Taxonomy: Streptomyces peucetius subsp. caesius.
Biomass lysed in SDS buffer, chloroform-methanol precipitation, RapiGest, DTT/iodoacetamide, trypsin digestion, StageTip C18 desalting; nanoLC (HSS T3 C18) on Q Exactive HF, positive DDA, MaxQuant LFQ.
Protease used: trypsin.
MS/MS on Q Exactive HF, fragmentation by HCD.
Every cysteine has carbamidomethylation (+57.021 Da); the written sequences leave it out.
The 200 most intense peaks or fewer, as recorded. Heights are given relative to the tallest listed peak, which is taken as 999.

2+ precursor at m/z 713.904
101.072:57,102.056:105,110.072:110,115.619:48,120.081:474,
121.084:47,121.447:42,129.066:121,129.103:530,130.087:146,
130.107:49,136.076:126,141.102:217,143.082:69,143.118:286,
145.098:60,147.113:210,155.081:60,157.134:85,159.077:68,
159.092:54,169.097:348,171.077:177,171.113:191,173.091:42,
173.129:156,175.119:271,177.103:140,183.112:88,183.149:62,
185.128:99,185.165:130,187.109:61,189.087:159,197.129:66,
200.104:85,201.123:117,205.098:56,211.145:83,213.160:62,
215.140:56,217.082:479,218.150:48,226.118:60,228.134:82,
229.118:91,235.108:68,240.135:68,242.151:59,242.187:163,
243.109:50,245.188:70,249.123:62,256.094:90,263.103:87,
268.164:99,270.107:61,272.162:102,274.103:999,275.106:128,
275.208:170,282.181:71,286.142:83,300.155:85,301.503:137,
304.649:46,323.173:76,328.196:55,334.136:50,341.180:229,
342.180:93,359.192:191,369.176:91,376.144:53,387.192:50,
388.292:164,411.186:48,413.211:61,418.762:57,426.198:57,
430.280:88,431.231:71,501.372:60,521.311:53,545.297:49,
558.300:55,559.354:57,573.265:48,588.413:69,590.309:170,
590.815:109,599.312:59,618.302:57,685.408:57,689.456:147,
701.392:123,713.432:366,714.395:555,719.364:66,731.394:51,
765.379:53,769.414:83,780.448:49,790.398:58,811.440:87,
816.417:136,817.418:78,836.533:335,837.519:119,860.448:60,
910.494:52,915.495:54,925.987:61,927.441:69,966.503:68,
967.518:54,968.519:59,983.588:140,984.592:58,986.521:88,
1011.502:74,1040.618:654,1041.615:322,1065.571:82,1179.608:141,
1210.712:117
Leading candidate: TDGLGFFTSILKK (0.99)
PTMs: none
Calculated mass: 1425.7868 Da
Cleavages seen: 11 of 12
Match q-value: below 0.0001
Precursor neutral mass: 1425.793 Da
Assignments: 120.08 imm. F, 121.08 imm. F 13C, 129.10 y1-H2O, 130.09 y1-NH3, 130.11 y1-H2O 13C, 147.11 y1, 189.09 a2, 217.08 b2, 228.13 int(GLG), 256.09 b3-H2O, 274.10 b3, 275.11 b3 13C, 275.21 y2, 286.14 int(DGL), 359.19 a4, 369.18 b4-H2O, 387.19 b4, 388.29 y3, 418.76 y7++, 426.20 b5-H2O, 501.37 y4, 573.27 b6-H2O, 588.41 y5, 689.46 y6, 836.53 y7, 983.59 y8, 984.59 y8 13C, 1040.62 y9, 1041.62 y9 13C, 1210.71 y11